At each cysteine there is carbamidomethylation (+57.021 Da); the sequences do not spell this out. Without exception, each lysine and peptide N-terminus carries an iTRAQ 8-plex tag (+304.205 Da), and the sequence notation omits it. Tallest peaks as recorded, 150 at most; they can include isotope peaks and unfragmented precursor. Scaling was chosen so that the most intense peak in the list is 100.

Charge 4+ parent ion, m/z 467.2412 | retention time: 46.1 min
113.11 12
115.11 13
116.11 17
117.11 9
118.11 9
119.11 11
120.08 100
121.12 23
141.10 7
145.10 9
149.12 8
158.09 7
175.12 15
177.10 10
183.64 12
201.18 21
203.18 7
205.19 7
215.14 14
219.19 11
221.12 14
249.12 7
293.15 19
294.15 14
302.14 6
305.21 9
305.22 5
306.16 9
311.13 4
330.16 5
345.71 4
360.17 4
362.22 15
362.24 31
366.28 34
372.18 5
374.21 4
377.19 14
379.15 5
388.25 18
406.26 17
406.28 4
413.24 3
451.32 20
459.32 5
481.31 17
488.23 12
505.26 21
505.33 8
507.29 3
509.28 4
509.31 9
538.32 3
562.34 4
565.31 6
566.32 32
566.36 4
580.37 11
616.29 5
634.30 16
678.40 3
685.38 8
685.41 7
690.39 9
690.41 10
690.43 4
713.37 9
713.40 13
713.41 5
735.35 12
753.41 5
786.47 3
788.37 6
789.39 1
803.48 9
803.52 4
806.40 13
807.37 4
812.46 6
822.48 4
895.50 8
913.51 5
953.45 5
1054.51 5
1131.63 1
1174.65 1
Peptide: GFGFVTFATEQAMR
Assignment confidence: almost certain, 99%
PTMs: only the fixed ones; Elemental formula: C78[13C]7H128N21[15N]O23S; Calculated mass: 1864.9449 Da; Precursor error: -4.9 ppm; Bonds covered: 13 of 13; Observed mass: 1864.936 Da; Order not fixed by the main ion series: none
Assigned peaks: 113.11 reporter, 115.11 reporter, 116.11 reporter, 117.11 reporter, 118.11 reporter, 119.11 reporter, 121.12 reporter, 158.09 y1-NH3, 175.12 y1, 305.21 intact tag, 306.16 y2, 360.17 y3-NH3, 362.24 b1, 377.19 y3, 481.31 a2, 488.23 y4-NH3, 505.26 y4, 509.31 b2, 538.32 a3, 566.32 b3, 616.29 y5-H2O, 634.30 y5, 713.40 b4, 735.35 y6, 788.37 y7-H2O, 806.40 y7, 812.46 b5, 895.50 b6-H2O, 913.51 b6, 953.45 y8, 1054.51 y9, 1131.63 b8

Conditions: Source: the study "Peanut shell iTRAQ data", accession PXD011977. Organism of origin: Arachis hypogaea. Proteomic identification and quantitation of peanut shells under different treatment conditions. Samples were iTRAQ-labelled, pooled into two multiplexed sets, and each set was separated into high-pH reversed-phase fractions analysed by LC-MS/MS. Recorded for this sample: run type: fraction series; material: shell; extract: high-pH reversed-phase peptide fraction; itraq channels: mixed treatment conditions. Proteolysis: trypsin. Acquisition instrument: TripleTOF 5600.